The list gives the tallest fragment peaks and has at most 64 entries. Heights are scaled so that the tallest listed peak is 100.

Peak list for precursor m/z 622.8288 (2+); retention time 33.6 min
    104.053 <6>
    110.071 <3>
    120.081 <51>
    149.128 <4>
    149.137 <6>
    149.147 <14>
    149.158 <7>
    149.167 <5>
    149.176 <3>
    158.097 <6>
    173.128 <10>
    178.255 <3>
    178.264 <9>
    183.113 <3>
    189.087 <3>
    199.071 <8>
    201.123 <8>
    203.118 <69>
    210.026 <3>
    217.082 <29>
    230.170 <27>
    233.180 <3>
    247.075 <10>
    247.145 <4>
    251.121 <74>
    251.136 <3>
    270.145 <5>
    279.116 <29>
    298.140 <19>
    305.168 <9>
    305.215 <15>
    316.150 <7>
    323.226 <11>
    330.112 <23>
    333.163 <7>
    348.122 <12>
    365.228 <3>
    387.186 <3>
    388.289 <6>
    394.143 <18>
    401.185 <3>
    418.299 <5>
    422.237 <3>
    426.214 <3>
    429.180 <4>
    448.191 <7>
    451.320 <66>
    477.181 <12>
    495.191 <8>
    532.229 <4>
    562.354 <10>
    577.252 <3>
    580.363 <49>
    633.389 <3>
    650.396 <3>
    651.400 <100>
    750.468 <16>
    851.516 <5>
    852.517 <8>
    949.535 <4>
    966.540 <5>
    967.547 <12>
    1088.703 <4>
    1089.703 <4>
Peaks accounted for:
104.053,imm. M
120.081,imm. F
173.128,int TV-CO
183.113,int TV-H2O
189.087,int DT-CO
199.071,int DT-H2O
201.123,int TV
217.082,int DT
247.075,int MD
251.121,a2
279.116,b2
298.140,int DTV-H2O
305.215,tag ion
316.150,int DTV
330.112,int MDT-H2O
348.122,int MDT
387.186,int DTVA
394.143,b3
451.320,y1
477.181,b4-H2O
495.191,b4
562.354,y2-H2O
580.363,y2
633.389,y3-H2O
651.400,y3
750.468,y4
851.516,y5
966.540,y6
Possible identities:
- FMDTVAEK(tmtpro) [very high, 99%]
Modifications: a TMTpro tag on K8 | Theoretical neutral mass: 1243.6443 Da | Precursor mass error: -1.0 ppm | Matched intensity: 68% | Source protein: Clusterin (Clu, Q06890) | Residues: 429-436 | Taxon: Mus musculus | Neutral mass: 1243.643 Da | Order not fixed by the main ion series: F1-M2

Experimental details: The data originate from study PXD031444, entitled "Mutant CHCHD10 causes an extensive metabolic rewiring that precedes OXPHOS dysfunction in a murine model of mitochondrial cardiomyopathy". Sample organism: Mus musculus. Experimental condition: material: heart. Digestion protease: trypsin. Fragmentation: HCD; instrument: Orbitrap Fusion Lumos.